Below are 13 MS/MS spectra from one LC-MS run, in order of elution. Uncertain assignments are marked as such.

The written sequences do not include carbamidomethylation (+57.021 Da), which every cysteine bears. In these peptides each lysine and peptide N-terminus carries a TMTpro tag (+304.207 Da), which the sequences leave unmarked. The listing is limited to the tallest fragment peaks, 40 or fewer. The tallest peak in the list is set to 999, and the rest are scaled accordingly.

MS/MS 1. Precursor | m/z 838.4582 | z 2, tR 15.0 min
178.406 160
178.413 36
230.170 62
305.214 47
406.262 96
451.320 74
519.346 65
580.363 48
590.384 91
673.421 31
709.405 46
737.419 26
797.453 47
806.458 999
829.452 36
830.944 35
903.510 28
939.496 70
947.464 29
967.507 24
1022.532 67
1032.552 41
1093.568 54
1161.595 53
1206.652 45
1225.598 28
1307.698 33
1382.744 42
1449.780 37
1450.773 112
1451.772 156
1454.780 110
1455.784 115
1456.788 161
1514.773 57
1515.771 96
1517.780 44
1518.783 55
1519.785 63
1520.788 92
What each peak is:
parent-64^2	806.458
b1	406.262
b3	590.384
y1	451.320
y5	939.496
y6-64	1022.532
b2	519.346
y7-64	1093.568
b8-64	1161.595
y2	580.363
cleaved tag	305.214
y3	709.405
y8-64	1206.652
b7-64	1032.552
parent-18^2	829.452
b4-64	673.421
b8	1225.598
b6-64	903.510
b4	737.419
b6	967.507
Ranking:
* TLAM(+15.99)TEEEK [99%]
Bond coverage: 7 of 8 | Peptide ends: one end was not made by the enzyme

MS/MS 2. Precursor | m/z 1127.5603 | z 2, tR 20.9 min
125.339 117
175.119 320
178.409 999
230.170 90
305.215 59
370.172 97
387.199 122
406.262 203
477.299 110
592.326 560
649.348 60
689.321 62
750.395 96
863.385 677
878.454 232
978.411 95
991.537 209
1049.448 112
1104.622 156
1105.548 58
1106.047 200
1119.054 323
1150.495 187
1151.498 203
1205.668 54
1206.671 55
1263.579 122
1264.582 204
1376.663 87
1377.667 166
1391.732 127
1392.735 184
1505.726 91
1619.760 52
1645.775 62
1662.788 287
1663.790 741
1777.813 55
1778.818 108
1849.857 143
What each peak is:
y9	863.385
b3	592.326
parent-17^2	1119.054
y1	175.119
y17	1662.788
b6	878.454
b7	991.537
b1	406.262
y12 isotope	1151.498
y12	1150.495
b11 isotope	1392.735
b8	1104.622
b11	1391.732
y3	387.199
y13	1263.579
y11	1049.448
b2	477.299
y18 isotope	1778.818
y3-17	370.172
b5	750.395
y10	978.411
y14	1376.663
y7	689.321
y17-17	1645.775
b4	649.348
cleaved tag	305.215
b9 isotope	1206.671
y18	1777.813
b9	1205.668
Ranking:
* TADGTQLLTADSSGGSTPDR [99%]
Bond coverage: 14 of 19 | Peptide ends: one end was not made by the enzyme

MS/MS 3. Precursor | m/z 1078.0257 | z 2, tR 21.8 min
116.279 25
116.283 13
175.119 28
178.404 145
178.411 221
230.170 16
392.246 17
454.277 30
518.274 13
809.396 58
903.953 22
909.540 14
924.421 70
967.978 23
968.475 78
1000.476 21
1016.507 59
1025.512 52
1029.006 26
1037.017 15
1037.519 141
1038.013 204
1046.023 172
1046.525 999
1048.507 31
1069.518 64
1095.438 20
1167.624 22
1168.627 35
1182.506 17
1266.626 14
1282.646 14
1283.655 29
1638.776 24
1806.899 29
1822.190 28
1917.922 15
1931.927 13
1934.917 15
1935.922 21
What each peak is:
parent-64^2	1046.023
b6	924.421
parent-17^2	1069.518
b5	809.396
y4-64	454.277
y1	175.119
y9-64	1167.624
b1	392.246
b8	1182.506
y10-64	1282.646
y7-64	909.540
y4	518.274
Ranking:
* SSSQDDEEWLRPVM(+15.99)R [90%]
Bond coverage: 6 of 14 | Peptide ends: one end was not made by the enzyme

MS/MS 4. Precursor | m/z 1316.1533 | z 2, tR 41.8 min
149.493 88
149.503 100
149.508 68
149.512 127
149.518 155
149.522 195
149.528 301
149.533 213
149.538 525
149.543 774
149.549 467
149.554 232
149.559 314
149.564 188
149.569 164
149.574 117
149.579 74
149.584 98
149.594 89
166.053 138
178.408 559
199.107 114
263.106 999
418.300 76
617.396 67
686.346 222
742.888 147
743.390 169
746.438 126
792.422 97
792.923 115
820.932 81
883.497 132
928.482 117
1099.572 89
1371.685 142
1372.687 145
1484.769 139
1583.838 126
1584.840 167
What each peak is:
y2	263.106
b11^2 isotope	743.390
b12 isotope	1584.840
b11^2	742.888
b10 isotope	1372.687
b10	1371.685
b11	1484.769
y1	166.053
b5	883.497
b12	1583.838
b4	746.438
b12^2 isotope	792.923
y2-64	199.107
b12^2	792.422
b7	1099.572
b13^2	820.932
b1	418.300
b3	617.396
Ranking:
* IQAEHSESGQLVGVDLNTGEPM(+15.99) [98%]
Bond coverage: 11 of 21 | Peptide ends: one end was not made by the enzyme

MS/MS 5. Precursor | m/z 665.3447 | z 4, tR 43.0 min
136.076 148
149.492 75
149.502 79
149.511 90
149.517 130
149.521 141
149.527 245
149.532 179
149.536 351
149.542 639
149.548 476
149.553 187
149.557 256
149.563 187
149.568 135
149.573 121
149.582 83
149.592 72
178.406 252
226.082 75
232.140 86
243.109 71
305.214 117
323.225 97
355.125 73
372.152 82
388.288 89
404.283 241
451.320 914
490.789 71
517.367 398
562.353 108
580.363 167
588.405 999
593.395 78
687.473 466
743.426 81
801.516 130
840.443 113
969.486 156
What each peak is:
b3	588.405
y1	451.320
b4	687.473
b2	517.367
b1	404.283
y2	580.363
y5	969.486
Y immonium	136.076
b5	801.516
cleaved tag	305.214
y4	840.443
y2-18	562.353
internal-NQE	372.152
y3	743.426
internal-NQ	243.109
Ranking:
* VLAVNQENEQLM(+15.99)ED(-18.01)YEK [80%]
* anything else [20%]

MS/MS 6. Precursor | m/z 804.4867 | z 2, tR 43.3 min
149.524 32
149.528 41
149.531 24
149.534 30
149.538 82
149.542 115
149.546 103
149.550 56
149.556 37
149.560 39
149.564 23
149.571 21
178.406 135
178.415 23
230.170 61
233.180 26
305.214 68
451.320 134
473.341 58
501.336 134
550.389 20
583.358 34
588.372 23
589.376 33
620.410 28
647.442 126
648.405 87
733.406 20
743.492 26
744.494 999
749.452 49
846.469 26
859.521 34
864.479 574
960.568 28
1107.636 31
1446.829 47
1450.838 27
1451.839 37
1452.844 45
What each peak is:
y4	744.494
b5	864.479
b2	501.336
y1	451.320
y3	647.442
b3	648.405
cleaved tag	305.214
a2	473.341
b4	749.452
y5	859.521
y7	1107.636
y6	960.568
a3	620.410
b5-18	846.469
y2	550.389
Ranking:
* PVFTDPPVK [99%]
Bond coverage: 7 of 8

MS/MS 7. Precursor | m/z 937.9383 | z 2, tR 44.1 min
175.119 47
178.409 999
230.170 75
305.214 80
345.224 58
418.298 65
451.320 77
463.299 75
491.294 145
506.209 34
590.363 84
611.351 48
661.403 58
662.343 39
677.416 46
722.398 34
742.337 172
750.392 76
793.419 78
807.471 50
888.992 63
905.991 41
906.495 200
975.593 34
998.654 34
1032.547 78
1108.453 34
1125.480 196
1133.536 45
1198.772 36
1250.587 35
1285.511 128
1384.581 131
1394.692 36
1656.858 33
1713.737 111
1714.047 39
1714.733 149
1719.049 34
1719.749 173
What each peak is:
y10	1125.480
y5	742.337
b1	491.294
y12	1384.581
y11	1285.511
b2	590.363
cleaved tag	305.214
b3	750.392
a1	463.299
y1	175.119
b8	1133.536
a3	722.398
y10-17	1108.453
y9-17^2	506.209
Ranking:
* WVCPGGGDICMYR [90%]
Bond coverage: 5 of 12 | Peptide ends: one end was not made by the enzyme

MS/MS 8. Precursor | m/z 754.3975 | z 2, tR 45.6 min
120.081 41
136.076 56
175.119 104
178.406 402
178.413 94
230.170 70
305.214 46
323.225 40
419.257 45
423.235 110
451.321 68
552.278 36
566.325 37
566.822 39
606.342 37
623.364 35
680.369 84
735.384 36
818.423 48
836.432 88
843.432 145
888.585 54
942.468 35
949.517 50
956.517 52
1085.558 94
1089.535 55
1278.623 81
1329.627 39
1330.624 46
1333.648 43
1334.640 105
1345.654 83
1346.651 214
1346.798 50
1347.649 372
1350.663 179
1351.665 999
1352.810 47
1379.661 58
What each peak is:
b4	843.432
y3	423.235
y1	175.119
b6	1085.558
b3	680.369
Y immonium	136.076
y8	1089.535
b5	956.517
cleaved tag	305.214
b1	419.257
F immonium	120.081
b2	566.325
y4	552.278
y7	942.468
Ranking:
* NFNYIEFTR [99%]
Bond coverage: 7 of 8 | Peptide ends: one end was not made by the enzyme

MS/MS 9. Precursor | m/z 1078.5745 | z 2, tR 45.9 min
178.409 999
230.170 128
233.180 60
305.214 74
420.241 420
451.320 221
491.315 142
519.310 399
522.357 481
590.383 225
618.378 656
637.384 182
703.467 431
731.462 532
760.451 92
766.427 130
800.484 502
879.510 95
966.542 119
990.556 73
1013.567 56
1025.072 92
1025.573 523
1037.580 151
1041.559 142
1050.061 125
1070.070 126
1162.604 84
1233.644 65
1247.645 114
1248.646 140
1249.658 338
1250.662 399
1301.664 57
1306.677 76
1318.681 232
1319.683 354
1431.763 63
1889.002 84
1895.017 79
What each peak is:
b3	618.378
b4	731.462
y2	522.357
a4	703.467
b1	420.241
b2	519.310
a3	590.383
y1	451.320
y3	637.384
y7	1037.580
a2	491.315
y9-18 isotope	1248.646
y4	766.427
parent-17^2	1070.070
y6	966.542
y9-18	1247.645
y5	879.510
cleaved tag	305.214
Ranking:
* DVVICP(+15.99)DASLEDAK [75%]
* anything else [25%]

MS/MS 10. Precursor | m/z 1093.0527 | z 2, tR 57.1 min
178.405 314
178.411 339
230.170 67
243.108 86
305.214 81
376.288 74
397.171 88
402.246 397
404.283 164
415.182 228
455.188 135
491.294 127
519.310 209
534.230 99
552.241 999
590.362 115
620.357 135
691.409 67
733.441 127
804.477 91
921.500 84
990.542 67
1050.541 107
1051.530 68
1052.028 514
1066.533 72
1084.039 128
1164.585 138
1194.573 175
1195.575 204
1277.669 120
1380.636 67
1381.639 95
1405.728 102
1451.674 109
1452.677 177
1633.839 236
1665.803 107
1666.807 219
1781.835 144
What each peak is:
y4	402.246
y16	1666.807
b2	519.310
b1	404.283
y17	1781.835
b3	620.357
parent-18^2	1084.039
b4	733.441
b5	804.477
cleaved tag	305.214
a1	376.288
b7	990.542
Ranking:
* VDTIAADESFSQ(+0.98)VDLGGR [65%]
* VDTIAADESFSQVDLGGR with an M+1 precursor [15%]
* anything else [20%]
Deamidation and a 13C precursor both add about 1 Da.

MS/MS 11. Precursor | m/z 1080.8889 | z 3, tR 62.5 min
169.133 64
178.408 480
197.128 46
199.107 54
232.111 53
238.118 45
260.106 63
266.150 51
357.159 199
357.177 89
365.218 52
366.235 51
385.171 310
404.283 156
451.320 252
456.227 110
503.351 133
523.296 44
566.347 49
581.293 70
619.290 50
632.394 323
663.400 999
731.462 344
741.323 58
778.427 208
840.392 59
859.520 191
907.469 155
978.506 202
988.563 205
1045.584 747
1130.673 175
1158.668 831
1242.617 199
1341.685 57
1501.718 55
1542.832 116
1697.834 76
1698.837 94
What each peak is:
y3	663.400
b8	1158.668
b7	1045.584
b4	731.462
b3	632.394
internal-PTGE	385.171
y1	451.320
y4	778.427
b6	988.563
y6	978.506
y8	1242.617
internal-PVC	357.159
b5	859.520
a8	1130.673
b1	404.283
y5	907.469
b2	503.351
b12	1542.832
internal-PVCV	456.227
y12 isotope	1698.837
internal-EVQ	357.177
y12	1697.834
internal-PTGEPV	581.293
internal-PV-28	169.133
internal-VC	260.106
y9	1341.685
y10	1501.718
internal-PT	199.107
internal-VC-28	232.111
internal-PVCVY	619.290
y2	566.347
internal-PV	197.128
Ranking:
* VVEVQEGIPTGEPVCVYTAEDPDK with an M+1 precursor [90%]
Bond coverage: 18 of 23

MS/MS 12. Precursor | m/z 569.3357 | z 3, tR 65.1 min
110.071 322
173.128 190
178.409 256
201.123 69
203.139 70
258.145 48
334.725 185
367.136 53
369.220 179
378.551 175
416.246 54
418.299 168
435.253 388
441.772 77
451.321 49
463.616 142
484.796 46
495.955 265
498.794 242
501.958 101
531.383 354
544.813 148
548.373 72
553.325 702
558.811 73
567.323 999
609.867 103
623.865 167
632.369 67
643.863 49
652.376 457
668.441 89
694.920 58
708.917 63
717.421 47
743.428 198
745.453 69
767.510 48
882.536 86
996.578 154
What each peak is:
b7^2	567.323
b9^2	652.376
b2	531.383
H immonium	110.071
b6^2	498.794
b11-18^2	743.428
internal-IS-28	173.128
b3^2	334.725
b1	418.299
b8^2	623.865
b6	996.578
b3	668.441
b5	882.536
b5^2	441.772
b7-17^2	558.811
y2	203.139
internal-IS	201.123
b10^2	708.917
internal-DNH	367.136
b9-17^2	643.863
internal-GIS	258.145
b4	767.510
Ranking:
* ILHVDNHIGISIA [99%]
Bond coverage: 11 of 12 | Peptide ends: one end was not made by the enzyme

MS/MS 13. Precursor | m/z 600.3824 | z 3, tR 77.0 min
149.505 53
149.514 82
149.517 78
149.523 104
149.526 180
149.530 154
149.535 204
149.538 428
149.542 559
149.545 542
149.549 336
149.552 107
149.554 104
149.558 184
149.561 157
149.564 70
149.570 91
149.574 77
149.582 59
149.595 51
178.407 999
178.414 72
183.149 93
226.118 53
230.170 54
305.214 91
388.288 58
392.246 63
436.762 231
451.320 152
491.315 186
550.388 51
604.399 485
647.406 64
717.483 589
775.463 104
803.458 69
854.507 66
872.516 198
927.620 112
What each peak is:
b4	717.483
b3	604.399
y5^2	436.762
y5	872.516
b2	491.315
y1	451.320
b6	927.620
y4	775.463
cleaved tag	305.214
y3	647.406
b1	392.246
y2	550.388
Ranking:
* SVILPLPQN(-17.03)VK [65%]
* SVILPLPQ(-17.03)NVK [10%]
* anything else [25%]
Localization is not certain.

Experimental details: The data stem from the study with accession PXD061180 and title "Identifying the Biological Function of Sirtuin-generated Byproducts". The origin of the sample is Homo sapiens. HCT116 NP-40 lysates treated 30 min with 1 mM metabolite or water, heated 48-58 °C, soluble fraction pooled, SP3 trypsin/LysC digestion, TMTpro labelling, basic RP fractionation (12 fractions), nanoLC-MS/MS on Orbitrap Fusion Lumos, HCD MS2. Recorded for this sample: strain: HCT116; material: cell lysate; extract: soluble fraction after 48-58 °C heat gradient; multiplexed treatments: water control, O-acetyl-ADP-ribose, ADP-ribose, nicotinamide, NAD, AMP (1 mM each). Digestion: trypsin. Mass spectrometer Orbitrap Fusion Lumos, fragmentation HCD.